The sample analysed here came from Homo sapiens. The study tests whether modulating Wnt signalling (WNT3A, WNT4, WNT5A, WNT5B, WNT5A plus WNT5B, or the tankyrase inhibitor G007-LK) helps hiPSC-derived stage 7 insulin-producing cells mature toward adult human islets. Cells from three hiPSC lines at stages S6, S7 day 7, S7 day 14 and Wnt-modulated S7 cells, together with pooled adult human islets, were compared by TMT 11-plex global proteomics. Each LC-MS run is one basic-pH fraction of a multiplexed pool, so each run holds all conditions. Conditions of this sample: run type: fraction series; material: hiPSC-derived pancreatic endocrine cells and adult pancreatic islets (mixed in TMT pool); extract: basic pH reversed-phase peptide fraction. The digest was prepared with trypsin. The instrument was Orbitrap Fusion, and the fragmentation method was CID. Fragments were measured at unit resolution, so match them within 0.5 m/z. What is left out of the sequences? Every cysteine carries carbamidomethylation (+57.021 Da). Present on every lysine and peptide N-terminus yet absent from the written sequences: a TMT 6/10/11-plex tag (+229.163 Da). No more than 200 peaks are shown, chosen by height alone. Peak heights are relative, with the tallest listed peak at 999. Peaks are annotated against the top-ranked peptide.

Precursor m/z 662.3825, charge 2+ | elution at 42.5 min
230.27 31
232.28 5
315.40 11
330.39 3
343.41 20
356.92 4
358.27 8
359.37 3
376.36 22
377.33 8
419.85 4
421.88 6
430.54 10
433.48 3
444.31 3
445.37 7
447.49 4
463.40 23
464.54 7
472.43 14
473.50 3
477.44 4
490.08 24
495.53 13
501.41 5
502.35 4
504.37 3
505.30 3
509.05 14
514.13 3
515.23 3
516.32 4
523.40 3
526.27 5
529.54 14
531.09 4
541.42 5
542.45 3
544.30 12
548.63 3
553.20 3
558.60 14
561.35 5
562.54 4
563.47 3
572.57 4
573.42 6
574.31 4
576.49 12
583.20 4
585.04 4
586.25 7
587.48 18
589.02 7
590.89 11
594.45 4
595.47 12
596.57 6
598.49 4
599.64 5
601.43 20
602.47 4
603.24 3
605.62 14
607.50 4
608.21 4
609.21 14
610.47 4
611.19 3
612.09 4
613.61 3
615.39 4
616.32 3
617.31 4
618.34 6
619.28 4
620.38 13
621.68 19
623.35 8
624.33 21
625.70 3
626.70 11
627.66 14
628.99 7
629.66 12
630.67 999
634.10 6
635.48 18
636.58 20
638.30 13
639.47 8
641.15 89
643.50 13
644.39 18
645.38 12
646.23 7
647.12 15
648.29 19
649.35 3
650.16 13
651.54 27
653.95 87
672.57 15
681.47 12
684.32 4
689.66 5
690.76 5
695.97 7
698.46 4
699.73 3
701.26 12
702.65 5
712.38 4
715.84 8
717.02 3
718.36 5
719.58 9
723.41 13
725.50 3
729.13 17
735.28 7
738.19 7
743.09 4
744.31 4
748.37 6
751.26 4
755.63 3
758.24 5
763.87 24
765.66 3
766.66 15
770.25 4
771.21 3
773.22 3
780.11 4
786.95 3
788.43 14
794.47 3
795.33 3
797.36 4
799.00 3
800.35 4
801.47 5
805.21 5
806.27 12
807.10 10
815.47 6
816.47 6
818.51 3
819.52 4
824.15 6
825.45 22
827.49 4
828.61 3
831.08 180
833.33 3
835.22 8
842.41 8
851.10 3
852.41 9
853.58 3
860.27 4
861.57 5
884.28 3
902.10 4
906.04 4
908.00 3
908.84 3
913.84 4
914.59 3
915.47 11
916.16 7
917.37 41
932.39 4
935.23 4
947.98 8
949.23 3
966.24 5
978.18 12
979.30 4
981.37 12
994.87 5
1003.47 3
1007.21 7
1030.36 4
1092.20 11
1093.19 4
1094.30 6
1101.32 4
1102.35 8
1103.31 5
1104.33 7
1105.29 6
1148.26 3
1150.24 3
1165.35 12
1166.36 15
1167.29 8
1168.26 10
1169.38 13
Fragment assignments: 463.40 y2, 376.36 y1, 343.41 b1, 377.33 y1 iso1, 464.54 y2 iso1
Top hit: IEEM[+15.9949]LSK
Confidence in the match: 0.90
Mods: oxidation on M4
Calculated monoisotopic mass: 1322.7521 Da
Error: -1.3 ppm
Share of listed intensity explained: 3%
Bonds covered: 3 of 6
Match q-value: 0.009
Organism: Homo sapiens
Neutral mass: 1322.750 Da